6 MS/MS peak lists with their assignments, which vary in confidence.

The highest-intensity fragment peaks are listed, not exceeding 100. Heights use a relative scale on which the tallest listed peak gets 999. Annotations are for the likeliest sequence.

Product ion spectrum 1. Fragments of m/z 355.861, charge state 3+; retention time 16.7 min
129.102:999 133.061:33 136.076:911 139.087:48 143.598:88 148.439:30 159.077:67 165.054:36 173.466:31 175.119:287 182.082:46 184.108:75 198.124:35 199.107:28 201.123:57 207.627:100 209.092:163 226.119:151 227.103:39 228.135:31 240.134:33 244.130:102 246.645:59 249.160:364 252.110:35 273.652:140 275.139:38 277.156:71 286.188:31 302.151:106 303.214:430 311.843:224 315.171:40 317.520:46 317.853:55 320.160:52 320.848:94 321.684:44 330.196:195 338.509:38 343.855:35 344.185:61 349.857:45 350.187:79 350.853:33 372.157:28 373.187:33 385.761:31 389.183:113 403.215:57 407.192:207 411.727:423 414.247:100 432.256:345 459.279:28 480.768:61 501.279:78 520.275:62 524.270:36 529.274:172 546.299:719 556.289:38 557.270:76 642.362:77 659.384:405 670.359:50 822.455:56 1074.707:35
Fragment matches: 175.119 y1 +R, 303.214 y2 +K, 432.256 y3 +E, 546.299 y4 +N, 273.652 y4++, 659.384 y5 +L, 330.196 y5++, 822.455 y6 +Y, 411.727 y6++, 317.520 y7+++ +K, 244.130 b2 +DK, 407.192 b3 +Y, 520.275 b4 +L, 286.188 y2-NH3, 143.598 y2-NH3++, 414.247 y3-H2O, 207.627 y3-H2O++, 529.274 y4-NH3, 642.362 y5-NH3, 321.684 y5-NH3++, 403.215 y6-NH3++, 226.119 b2-H2O, 227.103 b2-NH3, 389.183 b3-H2O, 349.857 precursor-H2O+++, 350.187 precursor-NH3+++, 228.135 int LN, 249.160 int YL-CO, 277.156 int YL, 136.076 imm Y, 317.853 y7+++ iso1
Peptide: DKYLNEKR
Estimated confidence: 0.99
Calculated monoisotopic mass: 1064.5615 Da; Bond coverage: 7 of 7; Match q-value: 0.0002; Protein's organism: Trichoplusia ni; Neutral mass: 1064.561 Da; Stretches of unproven order: none

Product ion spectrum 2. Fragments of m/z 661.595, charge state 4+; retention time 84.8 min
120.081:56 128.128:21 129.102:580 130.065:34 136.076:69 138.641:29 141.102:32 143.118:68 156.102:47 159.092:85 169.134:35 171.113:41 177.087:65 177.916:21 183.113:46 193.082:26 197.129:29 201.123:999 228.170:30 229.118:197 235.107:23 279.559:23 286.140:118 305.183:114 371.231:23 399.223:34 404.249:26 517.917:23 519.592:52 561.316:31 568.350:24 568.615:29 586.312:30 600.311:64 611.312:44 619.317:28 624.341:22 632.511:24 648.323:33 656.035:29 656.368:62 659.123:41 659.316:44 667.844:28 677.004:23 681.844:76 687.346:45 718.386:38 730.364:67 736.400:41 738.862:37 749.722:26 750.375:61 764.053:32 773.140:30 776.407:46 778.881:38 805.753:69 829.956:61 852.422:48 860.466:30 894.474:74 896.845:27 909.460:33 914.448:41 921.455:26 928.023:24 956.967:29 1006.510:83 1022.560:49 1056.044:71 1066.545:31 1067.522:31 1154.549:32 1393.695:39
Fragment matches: 177.087 y2 +SA, 305.183 y3 +K, 404.249 y4 +V, 894.474 y8, 1022.560 y9 +K, 561.316 y10++ +V, 517.917 y14+++, 1066.545 y19++, 805.753 y22+++ +GLI, 229.118 b2 +DI, 286.140 b3 +G, 399.223 b4 +L, 1393.695 b13, 201.123 a2, 371.231 a4, 143.118 int IG-CO, 171.113 int IG, 228.170 int VK, 136.076 imm Y
Peptide: DIGLIDSLHKADDEVKYNNVVKSA
Estimated confidence: 0.99
Calculated monoisotopic mass: 2642.3552 Da; Bond coverage: 12 of 23; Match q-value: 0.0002; Protein's organism: Trichoplusia ni; Neutral mass: 2642.351 Da; Stretches of unproven order: D1-I2, D6-K10, A11-D13, Y17-V20, S23-A24

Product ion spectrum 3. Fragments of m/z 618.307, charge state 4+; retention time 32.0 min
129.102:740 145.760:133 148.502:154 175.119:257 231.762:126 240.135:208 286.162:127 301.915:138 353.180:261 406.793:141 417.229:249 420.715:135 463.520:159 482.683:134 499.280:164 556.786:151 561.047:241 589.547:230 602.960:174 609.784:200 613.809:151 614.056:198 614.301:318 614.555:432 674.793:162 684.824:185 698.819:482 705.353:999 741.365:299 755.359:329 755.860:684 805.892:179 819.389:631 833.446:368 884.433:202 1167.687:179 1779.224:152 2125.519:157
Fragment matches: 175.119 y1 +R, 705.353 y6, 353.180 y6++, 833.446 y7 +K, 417.229 y7++, 589.547 y20++++, 698.819 b12++, 755.359 b13++ +L, 819.389 b14++ +Q, 613.809 precursor-H2O++++, 614.056 precursor-NH3++++, 614.301 precursor-NH3++++ iso1, 614.555 precursor-NH3++++ iso2
Peptide: DDRGYPTSRNAYLQKGSEKER
Estimated confidence: 0.90
Calculated monoisotopic mass: 2469.1997 Da; Bond coverage: 6 of 20; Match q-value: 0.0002; Protein's organism: Trichoplusia ni; Neutral mass: 2469.199 Da; Stretches of unproven order: D2-Y12, G16-E20

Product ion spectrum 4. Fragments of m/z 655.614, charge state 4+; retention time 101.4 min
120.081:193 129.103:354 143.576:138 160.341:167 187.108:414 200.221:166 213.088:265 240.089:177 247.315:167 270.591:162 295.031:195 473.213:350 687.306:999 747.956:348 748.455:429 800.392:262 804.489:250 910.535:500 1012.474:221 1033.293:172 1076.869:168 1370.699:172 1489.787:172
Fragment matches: 747.956 y13++, 804.489 y14++ +I, 910.535 y16++ +PD, 687.306 b6, 800.392 b7 +I, 1012.474 b9 +PD, 187.108 a2, 213.088 int PD, 473.213 int SRND, 748.455 y13++ iso1
Peptide: DVSRNDIPDIPEDIKKLRALQIA
Estimated confidence: 0.60
Neutral mass: 2618.427 Da

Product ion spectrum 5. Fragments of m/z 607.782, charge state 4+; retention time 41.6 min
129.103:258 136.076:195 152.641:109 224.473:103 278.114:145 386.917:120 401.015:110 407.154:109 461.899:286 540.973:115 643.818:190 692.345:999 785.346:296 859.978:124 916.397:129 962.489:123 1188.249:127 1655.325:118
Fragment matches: 643.818 y10++, 692.345 y11++ +P, 461.899 y11+++, 785.346 b6, 916.397 b7 +M, 278.114 int YN, 136.076 imm Y
Peptide: DTYKYNMEPTETNHRLKC(+57.02)Q
Estimated confidence: 0.60
Neutral mass: 2427.099 Da

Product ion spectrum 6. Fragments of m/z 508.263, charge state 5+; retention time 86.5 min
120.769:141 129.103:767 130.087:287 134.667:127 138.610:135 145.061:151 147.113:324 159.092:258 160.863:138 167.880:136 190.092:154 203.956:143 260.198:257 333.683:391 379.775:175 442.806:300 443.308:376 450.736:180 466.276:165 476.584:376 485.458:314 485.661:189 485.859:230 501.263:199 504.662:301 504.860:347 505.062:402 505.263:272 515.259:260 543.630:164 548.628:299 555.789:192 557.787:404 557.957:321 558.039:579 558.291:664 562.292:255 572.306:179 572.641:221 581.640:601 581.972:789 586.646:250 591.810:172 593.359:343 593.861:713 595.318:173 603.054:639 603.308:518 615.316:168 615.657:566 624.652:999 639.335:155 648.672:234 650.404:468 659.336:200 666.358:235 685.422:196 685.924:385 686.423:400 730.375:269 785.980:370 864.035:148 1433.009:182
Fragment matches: 147.113 y1 +K, 466.276 y3 +RY, 595.318 y4 +E, 666.358 y5 +A, 333.683 y5++, 555.789 y9++, 450.736 b8++, 515.259 b9++ +E, 476.584 b12+++ +IER, 557.957 b14+++ +ML, 581.640 b15+++ +A, 624.652 b16+++ +E, 129.103 y1-H2O, 130.087 y1-NH3, 504.662 precursor-H2O^5, 504.860 precursor-NH3^5, 505.062 precursor-NH3^5 iso1, 505.263 precursor-NH3^5 iso2, 581.972 b15+++ iso1
Peptide: DRGRLSQSEIERMLAEAERYK
Estimated confidence: 0.90
Calculated monoisotopic mass: 2536.2816 Da; Bond coverage: 9 of 20; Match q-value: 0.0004; Neutral mass: 2536.279 Da; Stretches of unproven order: D1-S8, I10-R12, M13-L14, R19-Y20

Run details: The material is from Trichoplusia ni. Recorded for this sample: strain: High Five cells; material: purified recombinant human UBR4/KCMF1/CALM1 complex with copurified insect proteins; extract: HisTrap affinity and size-exclusion purification. Digestion protease: Asp-N. Fragmentation was carried out by HCD, with Orbitrap Exploris 480 as the instrument.